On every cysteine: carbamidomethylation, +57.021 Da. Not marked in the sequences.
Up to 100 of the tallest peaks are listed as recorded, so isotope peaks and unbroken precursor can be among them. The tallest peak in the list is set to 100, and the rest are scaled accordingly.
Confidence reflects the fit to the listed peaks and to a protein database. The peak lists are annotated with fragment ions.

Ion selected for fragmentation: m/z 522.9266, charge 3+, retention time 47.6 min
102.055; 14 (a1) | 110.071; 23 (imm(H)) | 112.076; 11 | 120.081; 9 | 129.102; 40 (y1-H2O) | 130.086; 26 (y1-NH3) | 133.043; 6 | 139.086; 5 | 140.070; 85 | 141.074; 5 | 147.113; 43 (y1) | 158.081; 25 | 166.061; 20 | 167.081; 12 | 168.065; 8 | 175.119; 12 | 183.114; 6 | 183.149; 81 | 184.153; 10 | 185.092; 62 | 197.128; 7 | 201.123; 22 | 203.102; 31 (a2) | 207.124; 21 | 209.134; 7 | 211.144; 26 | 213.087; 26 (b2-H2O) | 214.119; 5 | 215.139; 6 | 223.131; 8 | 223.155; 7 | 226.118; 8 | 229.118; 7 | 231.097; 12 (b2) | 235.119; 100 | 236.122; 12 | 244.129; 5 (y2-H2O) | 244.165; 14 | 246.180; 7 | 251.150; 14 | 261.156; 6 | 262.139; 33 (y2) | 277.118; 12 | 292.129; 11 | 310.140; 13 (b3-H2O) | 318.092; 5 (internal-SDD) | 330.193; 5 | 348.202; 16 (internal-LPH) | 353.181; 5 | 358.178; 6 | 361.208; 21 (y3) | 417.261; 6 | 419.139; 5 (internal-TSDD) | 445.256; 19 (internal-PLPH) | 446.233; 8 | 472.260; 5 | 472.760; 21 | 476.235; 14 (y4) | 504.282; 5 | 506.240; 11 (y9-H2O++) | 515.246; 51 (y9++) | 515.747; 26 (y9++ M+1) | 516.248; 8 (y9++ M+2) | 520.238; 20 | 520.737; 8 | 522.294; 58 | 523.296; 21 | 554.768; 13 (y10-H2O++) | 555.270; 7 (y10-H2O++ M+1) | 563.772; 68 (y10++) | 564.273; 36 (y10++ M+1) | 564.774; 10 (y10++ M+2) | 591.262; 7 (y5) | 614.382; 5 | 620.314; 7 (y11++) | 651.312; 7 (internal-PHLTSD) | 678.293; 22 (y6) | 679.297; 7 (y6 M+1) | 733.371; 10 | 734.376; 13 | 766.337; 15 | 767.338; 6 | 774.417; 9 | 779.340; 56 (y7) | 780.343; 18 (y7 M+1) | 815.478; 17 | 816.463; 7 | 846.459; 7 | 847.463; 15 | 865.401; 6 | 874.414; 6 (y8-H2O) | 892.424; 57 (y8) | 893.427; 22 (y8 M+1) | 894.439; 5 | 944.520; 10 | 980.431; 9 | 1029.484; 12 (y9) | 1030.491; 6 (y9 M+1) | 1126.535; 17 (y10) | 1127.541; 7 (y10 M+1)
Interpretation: ETPLPHLTSDDVDK
Confidence: very high
Elemental formula: C67H107N17O26
Calculated monoisotopic mass: 1565.7573 Da
Mass error: +0.4 ppm
Explained intensity: 46%
Backbone bonds with an ion: 12 of 13
Source protein: Transcriptional regulator ERG (ERG, P11308)

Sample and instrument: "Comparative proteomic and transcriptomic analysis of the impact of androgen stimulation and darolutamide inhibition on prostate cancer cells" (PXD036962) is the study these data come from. Biological source: Homo sapiens. Experimental condition: strain: VCaP; material: prostate cancer cell line. The enzyme used for digestion was trypsin. Measured on Q Exactive Plus (HCD).